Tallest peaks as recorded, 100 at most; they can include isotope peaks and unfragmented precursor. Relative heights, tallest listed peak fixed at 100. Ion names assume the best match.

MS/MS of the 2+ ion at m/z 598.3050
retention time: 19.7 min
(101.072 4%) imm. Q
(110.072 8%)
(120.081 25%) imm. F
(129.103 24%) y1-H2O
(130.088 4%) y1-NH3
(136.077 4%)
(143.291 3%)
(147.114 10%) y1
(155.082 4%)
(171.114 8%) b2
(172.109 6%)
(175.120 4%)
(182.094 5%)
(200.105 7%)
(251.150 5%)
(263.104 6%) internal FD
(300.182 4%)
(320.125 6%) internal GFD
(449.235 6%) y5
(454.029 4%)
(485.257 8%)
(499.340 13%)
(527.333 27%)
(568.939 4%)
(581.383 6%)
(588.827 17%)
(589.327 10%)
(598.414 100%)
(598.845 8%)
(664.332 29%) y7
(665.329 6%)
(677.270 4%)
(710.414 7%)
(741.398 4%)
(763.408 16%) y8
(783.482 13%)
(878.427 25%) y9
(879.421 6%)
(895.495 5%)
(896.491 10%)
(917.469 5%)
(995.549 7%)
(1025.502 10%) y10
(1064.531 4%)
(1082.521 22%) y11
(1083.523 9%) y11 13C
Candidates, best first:
1. IGFDVSQTGSGK (prob. 0.99)
Chemical formula: C51H82N14O19
Error: +6.2 ppm
Protein match: Glycosyltransferase family 1 protein (C3Y92_12080, A0A4P6HRJ3)

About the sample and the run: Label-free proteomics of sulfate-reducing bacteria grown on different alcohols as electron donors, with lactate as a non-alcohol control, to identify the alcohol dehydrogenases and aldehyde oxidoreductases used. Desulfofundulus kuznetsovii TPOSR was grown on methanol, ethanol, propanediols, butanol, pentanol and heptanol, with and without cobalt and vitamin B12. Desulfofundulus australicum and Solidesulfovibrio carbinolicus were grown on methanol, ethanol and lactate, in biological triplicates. Recorded for this sample: material: cells; genotype: wild type; treatment: electron donor: ethanol; dose: 20 mM; medium: sulfate basal medium with cobalt and vitamin B12; time: mid-exponential phase. Proteins were subjected to digestion with trypsin. How were the spectra acquired? On Orbitrap Exploris 480, using HCD.